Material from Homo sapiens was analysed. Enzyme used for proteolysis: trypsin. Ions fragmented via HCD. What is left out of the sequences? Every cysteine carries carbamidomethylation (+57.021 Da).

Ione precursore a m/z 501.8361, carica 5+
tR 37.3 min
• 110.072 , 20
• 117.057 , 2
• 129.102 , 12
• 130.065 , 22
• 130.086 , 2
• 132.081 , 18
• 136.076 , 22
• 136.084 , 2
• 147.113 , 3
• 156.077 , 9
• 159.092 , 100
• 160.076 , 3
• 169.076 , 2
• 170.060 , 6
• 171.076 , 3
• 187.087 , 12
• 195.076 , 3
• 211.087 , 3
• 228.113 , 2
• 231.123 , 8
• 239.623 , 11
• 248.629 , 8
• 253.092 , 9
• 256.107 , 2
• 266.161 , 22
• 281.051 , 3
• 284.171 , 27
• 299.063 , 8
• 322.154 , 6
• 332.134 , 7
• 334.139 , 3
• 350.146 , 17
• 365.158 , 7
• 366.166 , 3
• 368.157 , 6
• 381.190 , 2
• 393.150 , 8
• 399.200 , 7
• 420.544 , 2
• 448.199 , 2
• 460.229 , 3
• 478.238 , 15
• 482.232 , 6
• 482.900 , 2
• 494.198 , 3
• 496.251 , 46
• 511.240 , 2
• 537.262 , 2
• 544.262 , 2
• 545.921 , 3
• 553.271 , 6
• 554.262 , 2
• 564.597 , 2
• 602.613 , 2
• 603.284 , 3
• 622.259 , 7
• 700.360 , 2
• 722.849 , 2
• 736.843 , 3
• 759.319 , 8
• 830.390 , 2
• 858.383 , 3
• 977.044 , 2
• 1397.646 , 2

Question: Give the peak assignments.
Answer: 147.11 [y1+], 284.17 [y2+], 399.20 [y3+], 496.25 [y4+], 248.63 [y4++], 228.11 [y5+++], 393.15 [b4+], 494.20 [b5+], 622.26 [b6+], 759.32 [b7+], 858.38 [b8+], 736.84 [b12++], 545.92 [b13+++], 129.10 [y1-H2O+], 130.09 [y1-NH3+], 266.16 [y2-H2O+], 381.19 [y3-H2O+], 478.24 [y4-H2O+], 239.62 [y4-H2O++], 553.27 [b10-H2O++], 365.16 [a4+], 830.39 [a8+], 253.09 [int(DH)], 350.15 [int(PDH)], 110.07 [immonium H], 136.08 [immonium Y], 159.09 [immonium W]

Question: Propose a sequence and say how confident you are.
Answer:
#1 [Gln->pyro-Glu]-QGSHTQHVKHYWYTSWPDHK (prob. 99%)